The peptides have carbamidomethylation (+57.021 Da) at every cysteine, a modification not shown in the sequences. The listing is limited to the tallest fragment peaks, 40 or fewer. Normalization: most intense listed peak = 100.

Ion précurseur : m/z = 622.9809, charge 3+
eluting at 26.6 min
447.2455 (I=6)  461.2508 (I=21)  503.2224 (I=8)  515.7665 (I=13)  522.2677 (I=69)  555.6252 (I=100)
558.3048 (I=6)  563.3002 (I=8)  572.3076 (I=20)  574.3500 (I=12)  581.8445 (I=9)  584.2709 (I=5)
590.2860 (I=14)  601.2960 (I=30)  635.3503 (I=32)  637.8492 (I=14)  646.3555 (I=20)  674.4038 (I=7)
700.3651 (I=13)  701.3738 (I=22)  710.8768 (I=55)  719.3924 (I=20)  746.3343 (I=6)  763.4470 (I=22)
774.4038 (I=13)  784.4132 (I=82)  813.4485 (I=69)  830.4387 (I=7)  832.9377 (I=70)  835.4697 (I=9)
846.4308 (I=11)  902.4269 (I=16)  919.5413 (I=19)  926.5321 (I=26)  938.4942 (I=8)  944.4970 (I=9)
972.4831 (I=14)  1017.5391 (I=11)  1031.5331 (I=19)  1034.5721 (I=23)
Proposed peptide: SDPFEEKDGVKLPSYR (confidence 99%)
Modifications: none | Molecular formula: C83H127N21O28 | Precursor mass error: +2.6 ppm | Explained intensity: 54% | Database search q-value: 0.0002 | Measured neutral mass: 1865.921 Da | Order not fixed by the main ion series: S1-D2, E6-K7, G9-V10, P13-R16
What each peak is: 522.2677 -> y4 | 555.6252 -> y14^3+ | 635.3503 -> y5 | 646.3555 -> y11^2+ | 710.8768 -> y12^2+ | 746.3343 -> internal PFEEKD | 763.4470 -> y6 | 784.4132 -> y13^2+ | 832.9377 -> y14^2+ | 919.5413 -> y8 | 1017.5391 -> y9-17 | 1034.5721 -> y9

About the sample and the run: organism=Arabidopsis thaliana. Experimental condition: material: rosette leaf, StrepTactin affinity eluate. Protease for the digest: trypsin. Measurements were performed with Q Exactive as the instrument.